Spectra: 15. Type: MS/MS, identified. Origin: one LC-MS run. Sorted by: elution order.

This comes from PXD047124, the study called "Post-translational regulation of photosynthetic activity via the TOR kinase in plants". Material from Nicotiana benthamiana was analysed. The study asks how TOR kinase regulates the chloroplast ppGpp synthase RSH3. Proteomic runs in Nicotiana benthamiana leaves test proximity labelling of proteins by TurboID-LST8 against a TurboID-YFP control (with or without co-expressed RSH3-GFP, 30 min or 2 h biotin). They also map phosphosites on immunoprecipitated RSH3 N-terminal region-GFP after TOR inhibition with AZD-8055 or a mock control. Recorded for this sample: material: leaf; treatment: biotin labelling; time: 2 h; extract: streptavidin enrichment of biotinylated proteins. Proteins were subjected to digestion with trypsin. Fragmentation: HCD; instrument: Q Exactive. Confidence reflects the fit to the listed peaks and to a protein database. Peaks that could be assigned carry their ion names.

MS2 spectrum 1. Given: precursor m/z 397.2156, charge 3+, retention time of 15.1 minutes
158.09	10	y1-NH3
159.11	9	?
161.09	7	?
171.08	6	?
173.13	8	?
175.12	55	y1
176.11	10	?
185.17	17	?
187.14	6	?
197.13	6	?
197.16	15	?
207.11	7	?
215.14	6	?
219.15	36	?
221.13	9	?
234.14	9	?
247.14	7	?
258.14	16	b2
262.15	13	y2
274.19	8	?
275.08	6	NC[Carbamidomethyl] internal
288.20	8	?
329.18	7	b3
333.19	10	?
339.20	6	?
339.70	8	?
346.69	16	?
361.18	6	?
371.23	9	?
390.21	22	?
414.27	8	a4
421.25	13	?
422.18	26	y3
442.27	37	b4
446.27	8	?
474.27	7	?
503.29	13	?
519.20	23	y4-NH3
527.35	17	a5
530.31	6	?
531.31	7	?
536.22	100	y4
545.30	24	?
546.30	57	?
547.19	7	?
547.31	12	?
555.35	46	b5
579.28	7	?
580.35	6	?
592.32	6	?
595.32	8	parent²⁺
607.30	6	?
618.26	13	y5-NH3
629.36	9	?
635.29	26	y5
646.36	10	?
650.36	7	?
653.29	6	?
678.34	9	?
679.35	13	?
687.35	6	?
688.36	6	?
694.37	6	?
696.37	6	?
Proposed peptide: KEAILVNC[Carbamidomethyl]SR (0.99)
Precursor error: -3.0 ppm

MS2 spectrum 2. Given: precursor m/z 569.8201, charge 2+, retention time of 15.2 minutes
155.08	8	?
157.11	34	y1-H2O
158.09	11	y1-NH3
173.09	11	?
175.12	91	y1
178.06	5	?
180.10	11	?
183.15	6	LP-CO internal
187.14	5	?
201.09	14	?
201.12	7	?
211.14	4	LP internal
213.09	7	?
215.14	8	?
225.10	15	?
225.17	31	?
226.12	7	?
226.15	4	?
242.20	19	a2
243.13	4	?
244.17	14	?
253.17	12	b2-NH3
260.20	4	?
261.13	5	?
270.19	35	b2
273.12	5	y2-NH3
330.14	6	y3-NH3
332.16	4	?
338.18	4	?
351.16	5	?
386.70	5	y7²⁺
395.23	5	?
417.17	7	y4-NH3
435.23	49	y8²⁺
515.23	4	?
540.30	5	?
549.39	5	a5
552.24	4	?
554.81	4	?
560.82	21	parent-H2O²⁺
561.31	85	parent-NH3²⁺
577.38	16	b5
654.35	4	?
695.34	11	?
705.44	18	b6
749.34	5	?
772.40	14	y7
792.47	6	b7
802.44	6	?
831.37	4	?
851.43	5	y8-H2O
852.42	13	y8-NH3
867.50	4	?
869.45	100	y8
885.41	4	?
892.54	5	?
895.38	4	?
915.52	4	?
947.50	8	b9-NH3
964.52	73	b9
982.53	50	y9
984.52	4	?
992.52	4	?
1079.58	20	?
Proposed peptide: RLPPIQSGDR (0.99)
Precursor error: +0.2 ppm | Source protein: Small ribosomal subunit protein bS18c (rps18, Q3C1K7)

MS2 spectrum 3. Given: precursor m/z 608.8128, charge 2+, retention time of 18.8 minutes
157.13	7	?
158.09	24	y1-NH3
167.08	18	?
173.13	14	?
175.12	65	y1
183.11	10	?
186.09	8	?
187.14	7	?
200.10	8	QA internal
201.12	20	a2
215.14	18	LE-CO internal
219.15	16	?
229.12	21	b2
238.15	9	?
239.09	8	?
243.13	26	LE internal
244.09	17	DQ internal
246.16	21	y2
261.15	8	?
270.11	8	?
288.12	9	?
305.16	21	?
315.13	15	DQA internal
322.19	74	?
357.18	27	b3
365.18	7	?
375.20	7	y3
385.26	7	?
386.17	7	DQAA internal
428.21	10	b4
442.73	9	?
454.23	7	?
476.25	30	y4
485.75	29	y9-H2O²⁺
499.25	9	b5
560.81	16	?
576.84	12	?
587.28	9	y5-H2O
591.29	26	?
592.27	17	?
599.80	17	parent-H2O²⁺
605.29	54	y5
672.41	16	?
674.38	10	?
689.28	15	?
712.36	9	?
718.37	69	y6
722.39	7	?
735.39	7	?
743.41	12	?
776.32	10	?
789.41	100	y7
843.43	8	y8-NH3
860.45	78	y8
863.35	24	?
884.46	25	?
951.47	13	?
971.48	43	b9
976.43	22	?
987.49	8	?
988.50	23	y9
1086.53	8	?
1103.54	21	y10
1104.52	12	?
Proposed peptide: LDQAALETEAR (0.99)
Precursor error: +1.2 ppm

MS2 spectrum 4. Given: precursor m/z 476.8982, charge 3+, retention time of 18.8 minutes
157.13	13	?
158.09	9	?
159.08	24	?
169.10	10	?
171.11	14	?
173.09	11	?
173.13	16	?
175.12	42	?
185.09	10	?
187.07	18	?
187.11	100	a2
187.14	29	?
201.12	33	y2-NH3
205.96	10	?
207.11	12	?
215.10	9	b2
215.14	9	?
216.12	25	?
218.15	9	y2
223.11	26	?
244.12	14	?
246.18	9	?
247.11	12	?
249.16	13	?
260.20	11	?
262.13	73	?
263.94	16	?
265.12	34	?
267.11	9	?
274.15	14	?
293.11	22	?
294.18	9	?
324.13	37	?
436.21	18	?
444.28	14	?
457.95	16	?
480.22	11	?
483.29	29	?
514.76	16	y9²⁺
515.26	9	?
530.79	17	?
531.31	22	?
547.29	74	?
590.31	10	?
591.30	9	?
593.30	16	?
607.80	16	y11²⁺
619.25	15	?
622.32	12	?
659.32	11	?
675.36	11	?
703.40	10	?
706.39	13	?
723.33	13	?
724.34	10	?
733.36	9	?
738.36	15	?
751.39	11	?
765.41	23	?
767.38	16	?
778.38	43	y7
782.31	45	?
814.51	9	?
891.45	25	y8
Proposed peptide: DVDAHIAEVC[Carbamidomethyl]TAK (0.90)
Precursor error: +0.9 ppm | Source protein: Protein ROOT HAIR DEFECTIVE 3 homolog (LOC104220115, A0A1U7W4M5)

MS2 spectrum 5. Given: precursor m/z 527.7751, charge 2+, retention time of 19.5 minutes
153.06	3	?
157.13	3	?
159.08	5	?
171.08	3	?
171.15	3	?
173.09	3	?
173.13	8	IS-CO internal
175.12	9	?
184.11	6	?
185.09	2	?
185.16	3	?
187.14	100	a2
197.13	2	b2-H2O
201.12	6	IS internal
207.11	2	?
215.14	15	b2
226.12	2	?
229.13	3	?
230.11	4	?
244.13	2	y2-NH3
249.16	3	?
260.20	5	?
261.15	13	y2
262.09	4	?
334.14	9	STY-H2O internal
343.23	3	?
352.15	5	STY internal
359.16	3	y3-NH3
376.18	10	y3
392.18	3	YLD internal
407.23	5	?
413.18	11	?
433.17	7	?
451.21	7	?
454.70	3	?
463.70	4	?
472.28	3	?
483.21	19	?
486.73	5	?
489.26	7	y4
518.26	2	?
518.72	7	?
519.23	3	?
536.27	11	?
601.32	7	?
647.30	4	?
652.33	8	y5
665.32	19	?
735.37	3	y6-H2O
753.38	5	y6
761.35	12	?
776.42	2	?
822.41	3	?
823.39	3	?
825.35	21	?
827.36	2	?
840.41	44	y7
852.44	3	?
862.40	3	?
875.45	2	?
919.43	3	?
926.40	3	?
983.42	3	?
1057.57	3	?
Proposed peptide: TISTYLDNK (0.99)
Precursor error: +1.3 ppm

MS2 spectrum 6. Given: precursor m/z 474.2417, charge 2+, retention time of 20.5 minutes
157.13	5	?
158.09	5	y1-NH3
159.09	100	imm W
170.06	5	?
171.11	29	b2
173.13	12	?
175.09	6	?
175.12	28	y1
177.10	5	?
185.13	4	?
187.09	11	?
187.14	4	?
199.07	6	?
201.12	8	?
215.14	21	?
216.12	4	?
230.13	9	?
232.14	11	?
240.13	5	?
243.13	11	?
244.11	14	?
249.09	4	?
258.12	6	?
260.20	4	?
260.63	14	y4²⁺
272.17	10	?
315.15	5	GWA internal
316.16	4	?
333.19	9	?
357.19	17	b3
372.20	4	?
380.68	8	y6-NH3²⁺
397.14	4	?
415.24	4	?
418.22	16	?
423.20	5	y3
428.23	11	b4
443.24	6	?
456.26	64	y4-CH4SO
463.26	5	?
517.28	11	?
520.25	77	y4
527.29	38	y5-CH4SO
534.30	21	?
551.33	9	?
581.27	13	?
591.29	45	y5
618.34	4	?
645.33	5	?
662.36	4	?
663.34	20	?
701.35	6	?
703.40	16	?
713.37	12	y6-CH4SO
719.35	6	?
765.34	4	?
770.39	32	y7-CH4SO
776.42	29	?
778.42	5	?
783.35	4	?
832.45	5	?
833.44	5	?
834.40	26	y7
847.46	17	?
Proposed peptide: LGWAPTM[Oxidation]R (0.99)
Precursor error: -0.7 ppm

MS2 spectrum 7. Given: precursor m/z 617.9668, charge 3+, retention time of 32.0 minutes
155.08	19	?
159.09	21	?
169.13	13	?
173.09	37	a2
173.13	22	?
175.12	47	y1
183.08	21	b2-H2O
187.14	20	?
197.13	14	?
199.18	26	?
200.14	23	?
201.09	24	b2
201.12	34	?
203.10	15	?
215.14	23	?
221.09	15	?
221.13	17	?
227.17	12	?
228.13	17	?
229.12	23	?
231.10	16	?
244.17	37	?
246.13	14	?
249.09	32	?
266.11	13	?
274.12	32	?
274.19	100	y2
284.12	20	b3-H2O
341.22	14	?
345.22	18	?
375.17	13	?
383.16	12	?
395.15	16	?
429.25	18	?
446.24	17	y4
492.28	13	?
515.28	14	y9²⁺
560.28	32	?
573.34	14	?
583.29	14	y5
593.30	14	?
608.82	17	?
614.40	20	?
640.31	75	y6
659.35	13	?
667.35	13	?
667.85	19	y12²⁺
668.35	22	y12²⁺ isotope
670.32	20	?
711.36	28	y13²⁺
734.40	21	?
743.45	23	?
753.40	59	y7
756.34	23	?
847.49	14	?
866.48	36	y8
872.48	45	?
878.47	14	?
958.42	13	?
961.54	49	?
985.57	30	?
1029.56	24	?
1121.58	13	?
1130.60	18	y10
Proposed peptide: EATESGFTYLLGHGDVR (0.99)
Precursor error: -0.7 ppm

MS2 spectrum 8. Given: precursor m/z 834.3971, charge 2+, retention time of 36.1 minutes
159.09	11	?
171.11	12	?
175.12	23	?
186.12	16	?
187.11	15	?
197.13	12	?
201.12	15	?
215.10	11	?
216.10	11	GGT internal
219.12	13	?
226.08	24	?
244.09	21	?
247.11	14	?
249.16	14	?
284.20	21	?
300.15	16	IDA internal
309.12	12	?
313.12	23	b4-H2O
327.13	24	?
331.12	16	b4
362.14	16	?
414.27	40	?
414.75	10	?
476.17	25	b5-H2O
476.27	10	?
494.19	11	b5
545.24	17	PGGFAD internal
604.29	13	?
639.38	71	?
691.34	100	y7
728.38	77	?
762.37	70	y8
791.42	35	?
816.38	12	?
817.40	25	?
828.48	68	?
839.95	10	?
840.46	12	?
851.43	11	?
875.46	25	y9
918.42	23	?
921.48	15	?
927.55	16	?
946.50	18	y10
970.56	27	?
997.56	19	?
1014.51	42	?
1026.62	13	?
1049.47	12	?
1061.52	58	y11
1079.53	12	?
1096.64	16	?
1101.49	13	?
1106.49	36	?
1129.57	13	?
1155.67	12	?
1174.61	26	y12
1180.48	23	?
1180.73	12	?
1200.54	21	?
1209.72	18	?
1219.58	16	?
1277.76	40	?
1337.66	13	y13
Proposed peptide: DGGTYIDAIAPGGFADK (0.90)
Precursor error: -2.5 ppm

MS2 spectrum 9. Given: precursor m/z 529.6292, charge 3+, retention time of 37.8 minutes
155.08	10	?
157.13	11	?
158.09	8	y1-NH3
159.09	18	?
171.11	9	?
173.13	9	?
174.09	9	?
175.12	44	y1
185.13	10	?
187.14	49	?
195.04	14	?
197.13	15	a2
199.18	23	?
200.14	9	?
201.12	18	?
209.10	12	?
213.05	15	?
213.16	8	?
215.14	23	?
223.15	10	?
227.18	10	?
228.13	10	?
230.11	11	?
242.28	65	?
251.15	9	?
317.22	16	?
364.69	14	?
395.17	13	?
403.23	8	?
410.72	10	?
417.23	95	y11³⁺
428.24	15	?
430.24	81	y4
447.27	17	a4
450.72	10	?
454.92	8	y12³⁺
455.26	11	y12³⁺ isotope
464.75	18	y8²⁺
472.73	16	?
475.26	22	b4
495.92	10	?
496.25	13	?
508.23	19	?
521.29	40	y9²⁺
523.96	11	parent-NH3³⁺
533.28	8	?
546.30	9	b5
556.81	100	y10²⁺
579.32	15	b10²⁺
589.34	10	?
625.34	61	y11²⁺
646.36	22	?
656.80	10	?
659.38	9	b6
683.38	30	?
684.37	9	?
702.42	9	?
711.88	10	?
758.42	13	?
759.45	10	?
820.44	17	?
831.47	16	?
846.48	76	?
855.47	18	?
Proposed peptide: [Gln->pyro-Glu]-QLIHALLNRDPASR (0.90)
Precursor error: -2.0 ppm

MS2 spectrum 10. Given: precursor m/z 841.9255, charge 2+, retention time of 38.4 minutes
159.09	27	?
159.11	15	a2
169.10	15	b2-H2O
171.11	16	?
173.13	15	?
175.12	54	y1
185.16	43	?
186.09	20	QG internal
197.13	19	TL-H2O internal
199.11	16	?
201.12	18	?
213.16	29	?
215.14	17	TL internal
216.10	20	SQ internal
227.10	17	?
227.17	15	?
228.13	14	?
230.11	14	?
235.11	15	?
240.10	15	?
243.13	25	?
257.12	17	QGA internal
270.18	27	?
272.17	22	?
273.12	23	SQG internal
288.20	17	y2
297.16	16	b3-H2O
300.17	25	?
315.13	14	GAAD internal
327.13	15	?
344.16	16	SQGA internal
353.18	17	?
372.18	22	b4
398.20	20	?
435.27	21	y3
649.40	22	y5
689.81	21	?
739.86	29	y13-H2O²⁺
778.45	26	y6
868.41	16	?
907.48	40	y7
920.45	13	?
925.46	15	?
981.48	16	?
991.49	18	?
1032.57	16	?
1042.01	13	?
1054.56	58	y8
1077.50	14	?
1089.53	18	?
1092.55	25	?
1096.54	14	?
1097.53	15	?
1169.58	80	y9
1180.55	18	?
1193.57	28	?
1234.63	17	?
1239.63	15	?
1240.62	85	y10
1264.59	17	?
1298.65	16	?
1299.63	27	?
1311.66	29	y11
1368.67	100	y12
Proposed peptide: VSQGAADFEETLFIR (0.99)
Precursor error: +3.1 ppm

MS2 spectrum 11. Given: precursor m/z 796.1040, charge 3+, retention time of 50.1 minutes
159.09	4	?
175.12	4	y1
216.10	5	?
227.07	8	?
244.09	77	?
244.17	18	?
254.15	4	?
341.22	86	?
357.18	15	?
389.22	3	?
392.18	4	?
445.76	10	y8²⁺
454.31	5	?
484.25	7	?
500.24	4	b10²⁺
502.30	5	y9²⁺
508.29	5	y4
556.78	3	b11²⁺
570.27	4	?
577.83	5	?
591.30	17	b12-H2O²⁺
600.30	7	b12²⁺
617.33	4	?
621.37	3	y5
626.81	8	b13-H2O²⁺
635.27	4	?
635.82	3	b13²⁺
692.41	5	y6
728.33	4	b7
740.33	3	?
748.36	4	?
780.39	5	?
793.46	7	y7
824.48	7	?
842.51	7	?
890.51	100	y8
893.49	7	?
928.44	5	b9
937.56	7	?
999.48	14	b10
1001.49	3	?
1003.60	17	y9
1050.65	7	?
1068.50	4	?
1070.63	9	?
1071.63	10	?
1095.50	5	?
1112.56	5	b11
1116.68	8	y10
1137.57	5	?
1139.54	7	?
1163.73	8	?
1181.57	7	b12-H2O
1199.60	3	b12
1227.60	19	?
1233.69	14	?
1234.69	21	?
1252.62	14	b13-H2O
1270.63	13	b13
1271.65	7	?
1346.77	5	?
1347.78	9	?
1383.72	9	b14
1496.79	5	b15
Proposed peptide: TSSSDHLSLALSAIIPTAIGIYR (0.99)
Precursor error: -0.1 ppm
Likely co-fragmented peptide: DQIYDIFQLLPPK, 2+, precursor 795.43. Ions: 244.09: b2; 244.17: y2; 341.22: y3; 357.18: b3; 454.31: y4; 635.27: b5; 748.36: b6; 842.51: y7; 1070.63: y9; 1233.69: y10; 1346.77: y11

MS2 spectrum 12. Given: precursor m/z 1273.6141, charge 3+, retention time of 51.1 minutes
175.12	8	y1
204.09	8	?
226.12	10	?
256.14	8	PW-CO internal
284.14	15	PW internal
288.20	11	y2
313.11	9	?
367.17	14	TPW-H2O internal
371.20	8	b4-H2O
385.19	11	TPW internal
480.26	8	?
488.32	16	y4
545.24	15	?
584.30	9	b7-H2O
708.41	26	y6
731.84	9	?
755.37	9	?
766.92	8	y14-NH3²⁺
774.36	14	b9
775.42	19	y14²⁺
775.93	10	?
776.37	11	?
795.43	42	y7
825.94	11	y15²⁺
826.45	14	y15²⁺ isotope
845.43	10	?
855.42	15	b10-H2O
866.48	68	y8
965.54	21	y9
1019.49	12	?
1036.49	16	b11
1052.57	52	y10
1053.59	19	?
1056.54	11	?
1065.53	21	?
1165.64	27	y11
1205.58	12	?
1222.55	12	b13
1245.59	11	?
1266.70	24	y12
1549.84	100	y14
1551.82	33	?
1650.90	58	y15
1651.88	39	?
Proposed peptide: STVTGGVGDVYGEDSATEDQSITPWTLSVASGYSLLR (0.90)
Precursor error: +0.9 ppm

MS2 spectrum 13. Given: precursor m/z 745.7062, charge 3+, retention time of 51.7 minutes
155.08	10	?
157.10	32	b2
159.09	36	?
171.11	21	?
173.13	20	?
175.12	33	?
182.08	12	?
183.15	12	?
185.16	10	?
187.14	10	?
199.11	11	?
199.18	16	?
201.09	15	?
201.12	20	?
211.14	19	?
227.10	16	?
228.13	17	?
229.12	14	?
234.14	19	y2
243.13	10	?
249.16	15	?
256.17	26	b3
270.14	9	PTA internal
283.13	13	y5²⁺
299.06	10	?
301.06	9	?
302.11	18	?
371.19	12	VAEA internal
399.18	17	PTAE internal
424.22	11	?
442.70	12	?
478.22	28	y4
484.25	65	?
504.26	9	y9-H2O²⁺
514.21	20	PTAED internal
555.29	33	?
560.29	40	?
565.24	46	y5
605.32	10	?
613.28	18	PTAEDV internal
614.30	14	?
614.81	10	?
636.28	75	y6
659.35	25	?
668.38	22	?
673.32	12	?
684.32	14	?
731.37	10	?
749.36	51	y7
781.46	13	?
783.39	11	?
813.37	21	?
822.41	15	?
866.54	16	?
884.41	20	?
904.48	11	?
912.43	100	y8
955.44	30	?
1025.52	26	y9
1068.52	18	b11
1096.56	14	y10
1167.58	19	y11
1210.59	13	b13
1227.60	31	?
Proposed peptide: GVVPTAEDVAEAALYLASDESK (0.99)
Precursor error: +0.6 ppm
Likely co-fragmented peptide: GGLNVGAVLILPEGFELAPPDR, 3+, precursor 745.41. Ions: 175.12: y1; 228.13: b3; 484.25: y4; 555.29: y5; 1227.60: y11

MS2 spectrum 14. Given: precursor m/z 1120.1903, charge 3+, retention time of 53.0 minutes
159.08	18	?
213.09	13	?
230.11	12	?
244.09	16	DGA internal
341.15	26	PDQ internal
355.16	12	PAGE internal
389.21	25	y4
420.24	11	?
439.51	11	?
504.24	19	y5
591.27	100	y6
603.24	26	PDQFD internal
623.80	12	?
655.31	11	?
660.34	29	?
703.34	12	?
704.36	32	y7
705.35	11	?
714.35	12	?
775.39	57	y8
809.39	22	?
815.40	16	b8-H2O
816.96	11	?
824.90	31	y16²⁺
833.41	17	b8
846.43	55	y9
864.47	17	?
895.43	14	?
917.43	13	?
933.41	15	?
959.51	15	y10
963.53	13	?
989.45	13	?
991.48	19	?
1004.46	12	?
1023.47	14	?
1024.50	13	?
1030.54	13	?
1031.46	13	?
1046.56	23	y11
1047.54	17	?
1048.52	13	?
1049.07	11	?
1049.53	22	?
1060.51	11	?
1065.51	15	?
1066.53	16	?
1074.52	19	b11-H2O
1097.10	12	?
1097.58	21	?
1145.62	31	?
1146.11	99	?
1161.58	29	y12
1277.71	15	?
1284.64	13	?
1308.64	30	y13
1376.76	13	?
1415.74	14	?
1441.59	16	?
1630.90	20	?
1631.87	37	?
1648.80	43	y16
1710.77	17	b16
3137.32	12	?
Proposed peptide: TTPAGEYLTSALNEFDPDQFDSLAAISDGANK (0.90)
Precursor error: -1.0 ppm

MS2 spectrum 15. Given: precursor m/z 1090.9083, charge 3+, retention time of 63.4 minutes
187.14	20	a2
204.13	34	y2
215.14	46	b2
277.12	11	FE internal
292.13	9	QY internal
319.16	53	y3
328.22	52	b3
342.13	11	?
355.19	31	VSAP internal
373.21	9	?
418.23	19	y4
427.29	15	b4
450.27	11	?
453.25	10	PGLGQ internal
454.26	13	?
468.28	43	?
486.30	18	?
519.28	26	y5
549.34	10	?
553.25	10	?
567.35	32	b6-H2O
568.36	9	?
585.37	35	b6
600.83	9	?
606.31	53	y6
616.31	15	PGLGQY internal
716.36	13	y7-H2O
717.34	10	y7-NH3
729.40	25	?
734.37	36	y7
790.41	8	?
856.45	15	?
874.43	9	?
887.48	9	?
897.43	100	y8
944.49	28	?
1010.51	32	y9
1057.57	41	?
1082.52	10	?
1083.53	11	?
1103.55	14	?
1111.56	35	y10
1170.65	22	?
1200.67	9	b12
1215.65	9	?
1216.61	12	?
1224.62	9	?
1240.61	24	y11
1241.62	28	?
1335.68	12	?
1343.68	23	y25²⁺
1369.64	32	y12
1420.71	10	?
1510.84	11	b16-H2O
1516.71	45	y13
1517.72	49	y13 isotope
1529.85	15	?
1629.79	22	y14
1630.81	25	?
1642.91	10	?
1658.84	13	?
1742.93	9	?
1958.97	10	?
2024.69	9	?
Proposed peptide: TLLVSAPGLGQYISGAILFEETLYQSTVDGK (0.99)
Precursor error: -1.2 ppm | Source protein: Fructose-bisphosphate aldolase (LOC104238386, A0A1U7XN34)